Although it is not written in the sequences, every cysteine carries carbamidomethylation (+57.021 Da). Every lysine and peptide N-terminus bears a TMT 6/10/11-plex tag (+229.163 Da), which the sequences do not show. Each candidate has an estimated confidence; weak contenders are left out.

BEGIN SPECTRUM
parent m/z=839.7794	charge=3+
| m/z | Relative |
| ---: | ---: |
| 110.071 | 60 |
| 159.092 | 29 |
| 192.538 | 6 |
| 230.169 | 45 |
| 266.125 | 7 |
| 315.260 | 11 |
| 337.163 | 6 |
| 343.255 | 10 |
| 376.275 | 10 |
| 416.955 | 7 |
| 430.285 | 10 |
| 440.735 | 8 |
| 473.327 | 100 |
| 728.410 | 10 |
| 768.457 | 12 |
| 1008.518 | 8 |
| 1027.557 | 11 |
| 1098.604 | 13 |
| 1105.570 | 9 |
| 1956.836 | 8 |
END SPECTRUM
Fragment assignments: y1+ +K at 376.275, y2+ +P at 473.327, y5+ +GTH at 768.457, b1+ +L at 343.255, b2+ +S at 430.285, b6+ at 728.410, b9+ +LAD at 1027.557, b10+ +A at 1098.604, y6-NH3++ at 440.735, y7-NH3+ at 1008.518, a1+ at 315.260, internal-HQ at 266.125, internal-AHQ at 337.163, H immonium at 110.071, W immonium at 159.092, cleaved tag at 230.169
Proposed sequence: LSPGGSLADAWAHQEGTHPK
Estimated confidence: 90%
PTMs: only the fixed ones; Calculated monoisotopic mass: 2516.3178 Da; Precursor error: -0.6 ppm; Intensity explained: 92%; Cleavages seen: 8 of 19; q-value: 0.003; From protein: Serine/threonine-protein kinase TBK1 (TBK1, Q9UHD2); Neutral mass: 2516.316 Da

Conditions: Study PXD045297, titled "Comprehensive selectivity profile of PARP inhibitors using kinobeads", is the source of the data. Organism of origin: Homo sapiens. Sample conditions: material: lysate mix of HEK293, K-562, HepG2 cells and placenta; method: kinobeads pull-down, TMT labelled. The peptides result from digestion with trypsin.